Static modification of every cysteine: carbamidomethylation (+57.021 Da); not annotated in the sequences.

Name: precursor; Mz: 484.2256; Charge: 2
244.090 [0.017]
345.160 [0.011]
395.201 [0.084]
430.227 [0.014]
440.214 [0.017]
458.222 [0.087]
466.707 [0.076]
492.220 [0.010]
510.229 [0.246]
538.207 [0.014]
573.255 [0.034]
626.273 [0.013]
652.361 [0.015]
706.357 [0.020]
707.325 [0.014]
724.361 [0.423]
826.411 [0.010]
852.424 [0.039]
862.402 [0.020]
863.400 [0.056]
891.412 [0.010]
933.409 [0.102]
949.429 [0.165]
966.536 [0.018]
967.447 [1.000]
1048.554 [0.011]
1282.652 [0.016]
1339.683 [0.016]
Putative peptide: DQK(hib)DGYR
Match confidence: probable, 90%
Modifications: hydroxyisobutyrylation on K3 | Calculated mass: 966.4407 Da | Source protein: Eukaryotic translation initiation factor 3 subunit C (Eif3c, Q8R1B4) | Taxon: Mus musculus | Measured neutral mass: 966.437 Da | Residues the ladder does not order: G5-R7
What each peak is: b2 244.090 | y3 395.201 | a3 430.227 | b3-H2O 440.214 | b3 458.222 | y4-H2O 492.220 | y4 510.229 | b4 573.255 | y5-H2O 706.357 | y5-NH3 707.325 | y5 724.361 | y6 852.424 | parent 967.447

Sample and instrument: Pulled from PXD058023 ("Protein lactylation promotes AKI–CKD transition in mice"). The sample material stems from Mus musculus. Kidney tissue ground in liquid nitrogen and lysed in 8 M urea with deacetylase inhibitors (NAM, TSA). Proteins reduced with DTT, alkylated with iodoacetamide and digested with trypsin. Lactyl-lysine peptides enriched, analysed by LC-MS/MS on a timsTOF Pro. Cleavage enzyme: trypsin. Analysis was carried out on timsTOF Pro. Fragment peaks have been charge-reduced to 1+ wherever their charge could be determined.